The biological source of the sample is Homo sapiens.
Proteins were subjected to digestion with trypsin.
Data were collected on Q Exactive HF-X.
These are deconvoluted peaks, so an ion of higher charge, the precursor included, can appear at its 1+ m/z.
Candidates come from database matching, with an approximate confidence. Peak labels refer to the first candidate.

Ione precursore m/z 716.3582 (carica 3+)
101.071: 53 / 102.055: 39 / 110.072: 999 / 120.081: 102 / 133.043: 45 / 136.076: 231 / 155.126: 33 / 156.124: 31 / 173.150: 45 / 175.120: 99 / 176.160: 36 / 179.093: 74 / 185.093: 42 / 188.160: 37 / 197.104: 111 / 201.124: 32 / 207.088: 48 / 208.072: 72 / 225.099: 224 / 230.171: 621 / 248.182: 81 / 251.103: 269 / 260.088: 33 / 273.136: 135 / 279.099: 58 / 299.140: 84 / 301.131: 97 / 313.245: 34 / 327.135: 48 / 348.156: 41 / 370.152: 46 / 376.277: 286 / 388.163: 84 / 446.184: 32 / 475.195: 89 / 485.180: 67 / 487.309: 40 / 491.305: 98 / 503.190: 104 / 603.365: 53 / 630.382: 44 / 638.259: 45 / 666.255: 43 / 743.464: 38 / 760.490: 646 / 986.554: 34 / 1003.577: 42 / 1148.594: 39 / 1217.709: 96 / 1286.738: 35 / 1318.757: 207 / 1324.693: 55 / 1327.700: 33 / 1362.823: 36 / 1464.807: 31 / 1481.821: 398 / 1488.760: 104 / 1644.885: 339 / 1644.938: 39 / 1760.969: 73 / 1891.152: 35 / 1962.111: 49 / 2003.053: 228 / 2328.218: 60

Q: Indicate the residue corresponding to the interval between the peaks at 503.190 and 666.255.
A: The spacing comes out at 163.065. That corresponds to tyrosine (Y), residue mass 163.063.

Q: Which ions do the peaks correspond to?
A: 376.28 is y1+, 491.31 is y2+, 760.49 is y4+, 1003.58 is y6+, 1217.71 is y8+, 1318.76 is y9+, 1481.82 is y10+, 1644.89 is y11+, 279.10 is b2+, 503.19 is b4+, 666.26 is b5+, 630.38 is y3-NH3+, 743.46 is y4-NH3+, 986.55 is y6-NH3+, 1464.81 is y10-NH3+, 485.18 is b4-H2O+, 251.10 is a2+, 475.20 is a4+, 638.26 is a5+, 197.10 is SH-CO internal, 207.09 is SH-H2O internal, 225.10 is SH internal, 273.14 is HY-CO internal, 299.14 is YY-CO internal, 301.13 is HY internal, 327.14 is YY internal, 370.15 is YSH-H2O internal, 388.16 is YSH internal, 101.07 is immonium Q, 110.07 is immonium H, 136.08 is immonium Y, 230.17 is tag ion

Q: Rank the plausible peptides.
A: DYSHYYTTIQDLRDK[TMT6plex]
Estimated probability: 0.99

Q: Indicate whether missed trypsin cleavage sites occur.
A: After R13; 1 in total.

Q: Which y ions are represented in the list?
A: y1, y2, y4, y6, y8, y9, y10 and y11.